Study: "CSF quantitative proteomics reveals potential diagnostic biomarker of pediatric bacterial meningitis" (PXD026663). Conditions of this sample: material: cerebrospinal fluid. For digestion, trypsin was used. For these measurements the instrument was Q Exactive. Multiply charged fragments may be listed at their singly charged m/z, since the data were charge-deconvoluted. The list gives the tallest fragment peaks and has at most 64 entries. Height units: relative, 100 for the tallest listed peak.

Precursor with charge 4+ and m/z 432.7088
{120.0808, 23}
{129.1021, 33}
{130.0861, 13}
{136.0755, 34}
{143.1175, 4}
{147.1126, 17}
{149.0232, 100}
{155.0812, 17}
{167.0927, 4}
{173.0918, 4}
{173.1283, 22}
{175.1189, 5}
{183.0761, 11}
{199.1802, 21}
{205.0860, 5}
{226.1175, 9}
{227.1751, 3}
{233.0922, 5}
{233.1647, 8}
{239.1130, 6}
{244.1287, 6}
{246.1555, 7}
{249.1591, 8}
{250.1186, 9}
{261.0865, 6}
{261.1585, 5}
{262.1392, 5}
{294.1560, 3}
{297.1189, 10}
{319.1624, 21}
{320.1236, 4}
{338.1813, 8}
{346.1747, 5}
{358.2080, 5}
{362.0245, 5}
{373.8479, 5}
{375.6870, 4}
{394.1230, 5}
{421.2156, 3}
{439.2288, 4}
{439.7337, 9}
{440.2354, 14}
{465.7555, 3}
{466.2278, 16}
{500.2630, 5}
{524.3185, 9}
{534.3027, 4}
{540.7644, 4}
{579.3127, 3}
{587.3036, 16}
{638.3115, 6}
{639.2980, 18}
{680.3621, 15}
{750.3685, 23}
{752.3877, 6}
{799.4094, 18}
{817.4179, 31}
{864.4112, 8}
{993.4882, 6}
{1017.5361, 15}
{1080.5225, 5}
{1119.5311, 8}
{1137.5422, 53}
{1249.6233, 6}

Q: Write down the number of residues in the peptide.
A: 14 residues long.

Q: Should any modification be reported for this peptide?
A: Yes, report carbamidomethylation on H12.

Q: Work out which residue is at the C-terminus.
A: Arginine, written R.

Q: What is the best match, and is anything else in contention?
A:
- EANYIGSDKYFH[Carbamidomethyl]AR, strong

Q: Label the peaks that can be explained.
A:
120.0808	Imm-F
136.0755	Imm-Y
173.0918	a2
175.1189	y1
183.0761	b2-18
246.1555	y2
294.1560	y4^2
297.1189	b3-18
375.6870	y5^2
439.7337	y6^2
440.2354	y3
540.7644	y8^2
587.3036	y4
750.3685	y5
864.4112	prec^2
993.4882	y7
1080.5225	y8
1119.5311	y9-18
1137.5422	y9

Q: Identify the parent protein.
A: Serum amyloid A-1 protein (SAA1, P0DJI8), residues 44 to 57 (other genes whose proteins hold it: 1).

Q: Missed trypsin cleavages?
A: 1 missed, following K9.